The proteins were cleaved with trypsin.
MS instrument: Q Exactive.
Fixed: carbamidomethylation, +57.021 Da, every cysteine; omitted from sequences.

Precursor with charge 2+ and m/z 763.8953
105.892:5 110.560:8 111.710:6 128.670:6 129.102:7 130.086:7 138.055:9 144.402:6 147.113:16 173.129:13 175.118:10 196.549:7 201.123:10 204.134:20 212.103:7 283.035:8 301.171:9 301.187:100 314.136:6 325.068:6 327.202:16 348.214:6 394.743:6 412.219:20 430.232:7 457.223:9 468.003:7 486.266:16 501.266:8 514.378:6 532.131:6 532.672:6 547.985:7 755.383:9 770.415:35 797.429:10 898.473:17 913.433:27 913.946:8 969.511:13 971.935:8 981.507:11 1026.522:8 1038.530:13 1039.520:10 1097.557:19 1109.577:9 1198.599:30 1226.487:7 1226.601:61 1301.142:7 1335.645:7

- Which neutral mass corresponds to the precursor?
  It is 1525.776 Da, since (m/z − 1.00728) × 2 gives that value.

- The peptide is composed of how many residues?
  Length: 14 residues.

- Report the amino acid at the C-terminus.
  Residue: lysine (K).

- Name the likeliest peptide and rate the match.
  RVTEPSNEIAEPGK
Estimated confidence: confident, 99%

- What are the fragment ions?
  y1 = 147.113; y2 = 204.134; y3 = 301.187; y4 = 430.232; y5 = 501.266; b4 = 486.266; b8 = 913.433; b8(2+) = 457.223; b9 = 1026.522; b10 = 1097.557; b11 = 1226.601; y1-H2O = 129.102; y1-NH3 = 130.086; y4-H2O = 412.219; a11 = 1198.599; p-NH3(2+) = 755.383; VT-CO internal = 173.129; VT internal = 201.123; EPS internal = 314.136

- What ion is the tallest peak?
  At m/z 301.187 the ion is y3, which denotes the last 3 residues (PGK), charge 1+.

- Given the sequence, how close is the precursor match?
  The error is +1.6 ppm, given a calculated m/z of 763.8941.

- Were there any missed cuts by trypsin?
  Yes; the enzyme missed 1, after R1.